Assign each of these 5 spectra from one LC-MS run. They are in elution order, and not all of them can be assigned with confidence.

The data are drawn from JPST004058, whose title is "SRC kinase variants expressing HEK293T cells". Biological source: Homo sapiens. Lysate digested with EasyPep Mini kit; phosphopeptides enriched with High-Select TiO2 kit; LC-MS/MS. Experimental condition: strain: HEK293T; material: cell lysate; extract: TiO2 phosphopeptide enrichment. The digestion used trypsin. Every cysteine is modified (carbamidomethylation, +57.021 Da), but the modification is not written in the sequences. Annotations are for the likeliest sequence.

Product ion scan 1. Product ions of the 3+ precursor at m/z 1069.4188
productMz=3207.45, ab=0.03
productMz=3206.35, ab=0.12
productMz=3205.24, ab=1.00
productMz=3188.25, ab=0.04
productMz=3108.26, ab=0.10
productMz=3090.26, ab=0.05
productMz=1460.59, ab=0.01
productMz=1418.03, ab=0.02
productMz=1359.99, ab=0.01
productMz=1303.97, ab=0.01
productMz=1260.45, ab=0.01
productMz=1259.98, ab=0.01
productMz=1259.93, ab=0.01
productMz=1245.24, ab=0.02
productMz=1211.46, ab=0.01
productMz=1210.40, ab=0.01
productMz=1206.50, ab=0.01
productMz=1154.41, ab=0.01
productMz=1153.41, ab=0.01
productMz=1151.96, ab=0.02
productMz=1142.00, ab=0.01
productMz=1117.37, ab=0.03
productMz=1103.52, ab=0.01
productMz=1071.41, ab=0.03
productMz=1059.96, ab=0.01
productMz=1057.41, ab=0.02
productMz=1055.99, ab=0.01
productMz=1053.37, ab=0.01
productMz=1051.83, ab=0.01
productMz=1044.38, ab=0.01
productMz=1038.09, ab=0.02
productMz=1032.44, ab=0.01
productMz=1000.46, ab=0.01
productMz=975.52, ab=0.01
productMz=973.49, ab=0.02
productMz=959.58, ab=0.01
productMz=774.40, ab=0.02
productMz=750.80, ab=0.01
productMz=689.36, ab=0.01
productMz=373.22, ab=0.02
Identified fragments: no assignments
Candidate sequences: no reliable match

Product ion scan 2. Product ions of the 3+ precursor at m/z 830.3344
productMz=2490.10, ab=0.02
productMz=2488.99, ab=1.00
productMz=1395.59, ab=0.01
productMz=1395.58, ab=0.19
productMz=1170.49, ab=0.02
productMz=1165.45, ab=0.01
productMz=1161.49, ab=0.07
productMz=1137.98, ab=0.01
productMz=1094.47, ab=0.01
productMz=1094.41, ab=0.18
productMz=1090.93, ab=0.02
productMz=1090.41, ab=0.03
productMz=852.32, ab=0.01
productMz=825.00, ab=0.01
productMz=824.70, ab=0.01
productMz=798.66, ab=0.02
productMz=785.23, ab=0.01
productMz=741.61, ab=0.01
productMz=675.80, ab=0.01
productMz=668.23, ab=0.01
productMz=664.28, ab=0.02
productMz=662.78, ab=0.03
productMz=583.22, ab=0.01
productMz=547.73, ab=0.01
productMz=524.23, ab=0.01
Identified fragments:
- y4, 668.23
- y8, 1094.41
- y9 +A, 1165.45
- y9++, 583.22
- y13++, 852.32
- b9, 1161.49
- b10++ +Y, 662.78
- b11 +A, 1395.58
- b17++, 1090.41
- parent, 2488.99
Candidate sequences:
#1 KRDQEEEMDYAPDDVY[Phospho]DYK [80%]
#2 KRDQEEEMDYAPDDVYDY[Phospho]K [10%]
Too few site-determining ions to place the modification firmly.

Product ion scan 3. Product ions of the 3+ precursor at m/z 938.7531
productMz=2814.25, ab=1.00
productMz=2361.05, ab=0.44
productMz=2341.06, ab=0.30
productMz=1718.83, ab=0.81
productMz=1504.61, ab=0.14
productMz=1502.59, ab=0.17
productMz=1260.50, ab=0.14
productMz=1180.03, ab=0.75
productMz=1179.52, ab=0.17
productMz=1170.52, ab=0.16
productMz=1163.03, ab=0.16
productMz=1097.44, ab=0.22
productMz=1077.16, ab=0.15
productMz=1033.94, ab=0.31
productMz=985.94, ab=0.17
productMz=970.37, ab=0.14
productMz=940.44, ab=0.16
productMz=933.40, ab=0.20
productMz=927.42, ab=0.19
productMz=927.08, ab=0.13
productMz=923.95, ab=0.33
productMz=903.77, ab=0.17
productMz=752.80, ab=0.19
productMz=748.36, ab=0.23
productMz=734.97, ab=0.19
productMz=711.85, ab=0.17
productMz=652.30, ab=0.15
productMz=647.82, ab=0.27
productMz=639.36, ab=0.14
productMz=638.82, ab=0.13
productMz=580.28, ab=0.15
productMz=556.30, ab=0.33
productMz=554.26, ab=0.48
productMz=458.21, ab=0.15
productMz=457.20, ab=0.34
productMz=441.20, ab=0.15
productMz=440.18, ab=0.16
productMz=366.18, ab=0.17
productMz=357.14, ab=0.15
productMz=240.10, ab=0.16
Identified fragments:
- y8, 1097.44
- y9 +Y, 1260.50
- y11 +QN, 1502.59
- y17++, 1033.94
- y20++ +PPP, 1179.52
- b4, 457.20
- b5 +P, 554.26
- b7 +PP, 748.36
- y20-NH3, 2341.06
- y20-H2O++, 1170.52
- b2-NH3, 240.10
- b4-NH3, 440.18
- parent, 2814.25
Candidate sequences:
#1 QQEAPPPPPPATTQNYQDSY[Phospho]SYVR [45%]
#2 QQEAPPPPPPATTQNYQDSYSY[Phospho]VR [40%]
#3 other [15%]
Too few site-determining ions to place the modification firmly.

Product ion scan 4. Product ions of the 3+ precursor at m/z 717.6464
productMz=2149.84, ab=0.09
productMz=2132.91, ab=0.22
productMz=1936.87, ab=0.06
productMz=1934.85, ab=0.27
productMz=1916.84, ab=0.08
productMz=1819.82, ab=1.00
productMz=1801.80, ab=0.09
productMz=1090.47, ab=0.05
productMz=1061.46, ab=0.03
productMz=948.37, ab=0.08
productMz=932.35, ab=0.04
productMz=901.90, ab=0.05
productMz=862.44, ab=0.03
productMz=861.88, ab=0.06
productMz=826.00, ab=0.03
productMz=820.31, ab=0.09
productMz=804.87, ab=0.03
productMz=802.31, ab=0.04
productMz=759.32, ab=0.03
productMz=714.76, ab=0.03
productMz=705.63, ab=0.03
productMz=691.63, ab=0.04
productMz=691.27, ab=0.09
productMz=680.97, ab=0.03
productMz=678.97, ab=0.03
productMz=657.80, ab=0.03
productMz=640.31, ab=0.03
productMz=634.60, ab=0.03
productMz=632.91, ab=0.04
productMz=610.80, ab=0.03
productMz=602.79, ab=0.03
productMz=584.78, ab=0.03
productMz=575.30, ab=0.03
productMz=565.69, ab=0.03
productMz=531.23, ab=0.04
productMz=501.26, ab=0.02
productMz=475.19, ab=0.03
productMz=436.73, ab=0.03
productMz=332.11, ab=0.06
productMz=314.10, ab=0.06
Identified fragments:
- y5, 691.27
- y6 +E, 820.31
- y7 +Q, 948.37
- y8 +L, 1061.46
- y8++, 531.23
- y14++, 861.88
- y15 +P, 1819.82
- y16 +D, 1934.85
- b3 +DTD, 332.11
- b7, 759.32
- b10 +PFS, 1090.47
- y6-H2O, 802.31
- y15-H2O, 1801.80
- y15-NH3++, 901.90
- y16-H2O, 1916.84
- b3-H2O, 314.10
- b12-NH3++, 657.80
Candidate sequences:
#1 DTDPDSKPFSLQETY[Phospho]EAK [90%]
Bonds covered: 8 of 17

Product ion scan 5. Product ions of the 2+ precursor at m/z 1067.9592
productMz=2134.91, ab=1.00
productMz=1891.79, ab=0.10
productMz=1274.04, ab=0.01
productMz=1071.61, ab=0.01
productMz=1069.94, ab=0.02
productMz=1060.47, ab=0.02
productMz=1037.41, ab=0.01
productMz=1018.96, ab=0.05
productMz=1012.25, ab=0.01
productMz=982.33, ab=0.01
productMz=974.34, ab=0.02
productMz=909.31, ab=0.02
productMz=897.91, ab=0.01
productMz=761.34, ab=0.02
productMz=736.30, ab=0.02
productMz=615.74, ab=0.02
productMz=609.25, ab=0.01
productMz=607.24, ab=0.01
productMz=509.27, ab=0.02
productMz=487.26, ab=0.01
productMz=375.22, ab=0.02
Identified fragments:
- y3 +DLK, 375.22
- y15, 1891.79
- b5, 607.24
- b6 +E, 736.30
- b5-H3PO4, 509.27
- parent-H3PO4++, 1018.96
- parent, 2134.91
Candidate sequences:
#1 DKPS[Phospho]VEPVEEYDYEDLK [85%]
#2 other [15%]
Bonds covered: 4 of 16